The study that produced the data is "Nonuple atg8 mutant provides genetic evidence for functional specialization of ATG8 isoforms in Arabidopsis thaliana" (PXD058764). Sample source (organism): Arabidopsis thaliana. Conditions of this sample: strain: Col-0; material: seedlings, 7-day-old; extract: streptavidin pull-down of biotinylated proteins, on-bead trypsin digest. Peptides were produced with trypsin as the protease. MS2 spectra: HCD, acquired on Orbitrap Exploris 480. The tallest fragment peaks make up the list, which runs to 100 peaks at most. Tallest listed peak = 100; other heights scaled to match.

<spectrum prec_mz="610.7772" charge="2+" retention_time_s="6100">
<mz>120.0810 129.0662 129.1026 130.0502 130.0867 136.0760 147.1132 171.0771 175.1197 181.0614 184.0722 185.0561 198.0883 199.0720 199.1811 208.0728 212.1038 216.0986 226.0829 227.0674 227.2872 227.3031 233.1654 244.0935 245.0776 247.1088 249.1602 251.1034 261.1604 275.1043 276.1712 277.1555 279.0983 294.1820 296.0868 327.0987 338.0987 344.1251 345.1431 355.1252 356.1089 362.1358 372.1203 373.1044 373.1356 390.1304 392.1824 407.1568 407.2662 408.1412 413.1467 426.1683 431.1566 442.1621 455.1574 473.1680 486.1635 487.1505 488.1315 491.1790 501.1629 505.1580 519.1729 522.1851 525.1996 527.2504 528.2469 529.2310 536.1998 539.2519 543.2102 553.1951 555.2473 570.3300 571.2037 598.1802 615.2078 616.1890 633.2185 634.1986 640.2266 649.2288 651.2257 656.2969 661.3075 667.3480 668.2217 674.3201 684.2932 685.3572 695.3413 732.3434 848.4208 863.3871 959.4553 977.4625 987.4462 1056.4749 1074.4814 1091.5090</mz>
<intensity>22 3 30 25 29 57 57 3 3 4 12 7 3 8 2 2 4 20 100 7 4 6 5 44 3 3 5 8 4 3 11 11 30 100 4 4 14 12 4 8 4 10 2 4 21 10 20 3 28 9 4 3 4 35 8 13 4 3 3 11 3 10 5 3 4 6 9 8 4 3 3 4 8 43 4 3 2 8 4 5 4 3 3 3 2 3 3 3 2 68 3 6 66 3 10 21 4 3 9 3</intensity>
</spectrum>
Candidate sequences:
#1 (+42.01)-SNEYDYLFK (0.99)
Mods: acetylation on the N-terminus
Monoisotopic mass: 1219.5397 Da
Bonds covered: 8 of 8
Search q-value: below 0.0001
Protein: Ras-related protein RABD1 (RABD1, Q9ZRE2)
Residues: 2-10
Species: Arabidopsis thaliana
Precursor neutral mass: 1219.540 Da
Stretches of unproven order: none
Fragment assignments: 147.1132: y1+, 294.1820: y2+, 407.2662: y3+, 570.3300: y4+, 685.3572: y5+, 848.4208: y6+, 977.4625: y7+, 1091.5090: y8+, 130.0502: b1+, 244.0935: b2+, 373.1356: b3+, 536.1998: b4+, 651.2257: b5+, 129.1026: y1-H2O+, 130.0867: y1-NH3+, 276.1712: y2-H2O+, 277.1555: y2-NH3+, 667.3480: y5-H2O+, 959.4553: y7-H2O+, 1074.4814: y8-NH3+, 226.0829: b2-H2O+, 227.0674: b2-NH3+, 355.1252: b3-H2O+, 356.1089: b3-NH3+, 519.1729: b4-NH3+, 633.2185: b5-H2O+, 634.1986: b5-NH3+, 216.0986: a2+, 345.1431: a3+, 233.1654: LF-CO internal, 251.1034: YD-CO internal, 261.1604: LF internal, 279.0983: YD internal, 390.1304: EYD-H2O internal, 392.1824: DYL internal, 407.1568: NEY internal, 408.1412: EYD internal, 442.1621: YDY internal, 522.1851: NEYD internal, 539.2519: DYLF internal, 555.2473: YDYL internal, 571.2037: EYDY internal, 120.0810: imm. F, 136.0760: imm. Y